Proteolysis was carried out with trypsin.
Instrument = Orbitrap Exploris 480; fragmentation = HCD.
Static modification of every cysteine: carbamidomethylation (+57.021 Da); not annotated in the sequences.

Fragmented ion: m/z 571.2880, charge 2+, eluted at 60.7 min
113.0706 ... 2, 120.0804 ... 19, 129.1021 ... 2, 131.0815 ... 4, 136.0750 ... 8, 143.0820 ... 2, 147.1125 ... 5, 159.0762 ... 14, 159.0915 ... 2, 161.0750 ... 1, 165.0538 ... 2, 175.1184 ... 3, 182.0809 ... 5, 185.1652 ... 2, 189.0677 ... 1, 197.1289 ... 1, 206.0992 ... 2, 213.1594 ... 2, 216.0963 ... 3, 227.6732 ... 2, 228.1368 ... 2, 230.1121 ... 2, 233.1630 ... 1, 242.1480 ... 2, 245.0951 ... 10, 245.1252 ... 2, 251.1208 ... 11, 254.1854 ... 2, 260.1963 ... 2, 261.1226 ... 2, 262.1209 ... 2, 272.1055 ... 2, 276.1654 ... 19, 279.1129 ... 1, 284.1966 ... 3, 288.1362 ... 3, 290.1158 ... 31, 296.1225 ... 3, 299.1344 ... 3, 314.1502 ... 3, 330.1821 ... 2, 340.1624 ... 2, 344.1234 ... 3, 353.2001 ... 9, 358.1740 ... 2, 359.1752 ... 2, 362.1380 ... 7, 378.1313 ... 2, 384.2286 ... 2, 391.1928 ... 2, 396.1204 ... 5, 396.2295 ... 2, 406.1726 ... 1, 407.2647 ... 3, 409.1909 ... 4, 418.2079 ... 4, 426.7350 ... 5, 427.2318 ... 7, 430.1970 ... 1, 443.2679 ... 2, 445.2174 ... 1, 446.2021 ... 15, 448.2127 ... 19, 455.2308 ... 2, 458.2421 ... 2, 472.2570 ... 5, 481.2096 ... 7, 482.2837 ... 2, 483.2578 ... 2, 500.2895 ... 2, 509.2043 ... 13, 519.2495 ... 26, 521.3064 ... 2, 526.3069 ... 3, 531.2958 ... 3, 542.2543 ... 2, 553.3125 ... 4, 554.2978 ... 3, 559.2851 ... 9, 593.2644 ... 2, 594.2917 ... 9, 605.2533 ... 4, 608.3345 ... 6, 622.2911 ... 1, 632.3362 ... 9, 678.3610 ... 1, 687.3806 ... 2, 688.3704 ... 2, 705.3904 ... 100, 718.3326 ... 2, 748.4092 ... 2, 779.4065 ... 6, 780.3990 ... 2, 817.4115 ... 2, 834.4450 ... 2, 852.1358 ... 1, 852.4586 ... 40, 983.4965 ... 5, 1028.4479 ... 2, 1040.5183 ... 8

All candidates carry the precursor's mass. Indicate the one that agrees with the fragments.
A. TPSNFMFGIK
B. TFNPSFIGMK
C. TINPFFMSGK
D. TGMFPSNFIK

Pick D, TGMFPSNFIK. For the b and y ions, the match counts are 3 for A, 3 for B, 2 for C and 13 for D.

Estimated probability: 0.99
Fragment annotation: 120.0804: Imm-F; 129.1021: y(1)-H2O; 131.0815: a(2); 147.1125: y(1); 159.0762: b(2); 161.0750: int GM-CO; 189.0677: int GM; 245.1252: int FP; 251.1208: int MF-CO; 260.1963: y(2); 262.1209: a(3); 272.1055: b(3)-H2O; 279.1129: int MF; 290.1158: b(3); 299.1344: int PSN; 353.2001: y(6)++; 407.2647: y(3); 426.7350: y(7)++; 446.2021: int FPSN; 521.3064: y(4); 559.2851: int PSNFI; 608.3345: y(5); 687.3806: y(6)-H2O; 688.3704: y(6)-NH3; 705.3904: y(6); 834.4450: y(7)-H2O; 852.4586: y(7); 983.4965: y(8); 1040.5183: y(9)